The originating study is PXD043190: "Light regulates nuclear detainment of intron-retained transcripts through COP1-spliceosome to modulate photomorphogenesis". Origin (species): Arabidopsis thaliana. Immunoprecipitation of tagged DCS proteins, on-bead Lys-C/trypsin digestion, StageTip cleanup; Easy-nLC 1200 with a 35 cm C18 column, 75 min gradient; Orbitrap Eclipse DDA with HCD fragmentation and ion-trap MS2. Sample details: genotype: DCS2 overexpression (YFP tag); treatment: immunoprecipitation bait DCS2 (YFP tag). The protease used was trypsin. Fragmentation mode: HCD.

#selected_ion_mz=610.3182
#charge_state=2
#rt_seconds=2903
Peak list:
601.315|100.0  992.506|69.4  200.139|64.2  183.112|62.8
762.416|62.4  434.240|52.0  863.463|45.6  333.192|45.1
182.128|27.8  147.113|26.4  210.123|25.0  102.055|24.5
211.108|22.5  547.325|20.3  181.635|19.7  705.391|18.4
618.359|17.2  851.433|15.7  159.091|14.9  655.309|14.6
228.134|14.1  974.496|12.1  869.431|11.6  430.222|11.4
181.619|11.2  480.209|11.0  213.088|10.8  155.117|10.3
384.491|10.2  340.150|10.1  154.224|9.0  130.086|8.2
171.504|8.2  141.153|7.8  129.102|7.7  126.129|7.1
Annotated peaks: 147.113 (y1), 333.192 (y2), 434.240 (y3), 547.325 (y4), 618.359 (y5), 705.391 (y6), 762.416 (y7), 863.463 (y8), 992.506 (y9), 228.134 (b2), 129.102 (y1-H2O), 130.086 (y1-NH3), 974.496 (y9-H2O), 210.123 (b2-H2O), 211.108 (b2-NH3), 340.150 (b3-NH3), 655.309 (b7-H2O), 869.431 (b9-H2O), 200.139 (a2), 601.315 (prec-H2O^2), 102.055 (Imm-E), 159.091 (Imm-W)
Suggested sequence: QVETGSAITWK
Match probability: 99%
Could also be: n/a
PTMs: none
Elemental formula: C54H86N14O18
Calculated mass: 1218.6245 Da
Bonds covered: 9 of 10
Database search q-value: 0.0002
Measured neutral mass: 1218.622 Da
Termini: one end was not made by the enzyme
Residues whose order the peaks leave open: Q1-V2